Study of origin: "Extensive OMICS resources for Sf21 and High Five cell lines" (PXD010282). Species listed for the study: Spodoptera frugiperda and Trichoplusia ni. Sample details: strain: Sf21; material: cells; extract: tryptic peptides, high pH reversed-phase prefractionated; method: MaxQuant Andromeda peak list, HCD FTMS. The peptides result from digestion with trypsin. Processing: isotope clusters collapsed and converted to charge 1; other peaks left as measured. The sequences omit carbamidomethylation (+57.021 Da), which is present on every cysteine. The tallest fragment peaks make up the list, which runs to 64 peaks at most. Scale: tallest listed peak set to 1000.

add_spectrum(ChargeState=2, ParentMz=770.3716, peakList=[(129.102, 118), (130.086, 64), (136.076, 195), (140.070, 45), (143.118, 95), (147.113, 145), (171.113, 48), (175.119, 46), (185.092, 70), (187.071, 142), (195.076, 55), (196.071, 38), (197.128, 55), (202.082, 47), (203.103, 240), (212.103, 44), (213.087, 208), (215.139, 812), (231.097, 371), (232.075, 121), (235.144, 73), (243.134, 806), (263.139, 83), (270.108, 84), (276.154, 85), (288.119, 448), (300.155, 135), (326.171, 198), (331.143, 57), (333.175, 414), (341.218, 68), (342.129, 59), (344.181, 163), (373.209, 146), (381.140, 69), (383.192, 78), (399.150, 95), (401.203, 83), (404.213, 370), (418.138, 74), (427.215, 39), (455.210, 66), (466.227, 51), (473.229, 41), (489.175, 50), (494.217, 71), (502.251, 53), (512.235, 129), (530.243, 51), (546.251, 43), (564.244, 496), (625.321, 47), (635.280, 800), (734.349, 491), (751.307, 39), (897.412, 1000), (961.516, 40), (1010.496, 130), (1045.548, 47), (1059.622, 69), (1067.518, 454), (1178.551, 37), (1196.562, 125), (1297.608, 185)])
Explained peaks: {"897.412": "y8", "215.139": "a2", "243.134": "b2", "635.280": "y6", "564.244": "y5", "734.349": "y7", "1067.518": "y10", "288.119": "internal TEG", "333.175": "y3", "231.097": "internal ET", "404.213": "y4", "203.103": "internal ET-28", "213.087": "internal ET-18", "326.171": "b3-18", "136.076": "imm Y", "1297.608": "y12", "344.181": "b3", "147.113": "y1", "187.071": "internal EG", "300.155": "internal EGI", "1010.496": "y9", "512.235": "b5-18", "1196.562": "y11", "232.075": "internal AC", "129.102": "y1-18", "143.118": "internal GI-28", "276.154": "y2", "270.108": "internal TEG-18", "263.139": "internal YV", "401.203": "internal TEGI", "418.138": "internal CAGE", "235.144": "internal YV-28", "455.210": "b4-18", "130.086": "y1-17", "331.143": "internal VAC", "502.251": "a5", "530.243": "b5", "171.113": "internal GI", "625.321": "b6-18", "473.229": "b4", "1178.551": "y11-18"}
Rank 1: LETEGIYVACAGEK
Confidence: firm
Formula: C66H106N16O24S
Calculated mass: 1538.7287 Da
Bond coverage: 12 of 13
Residues whose order the peaks leave open: L1-E2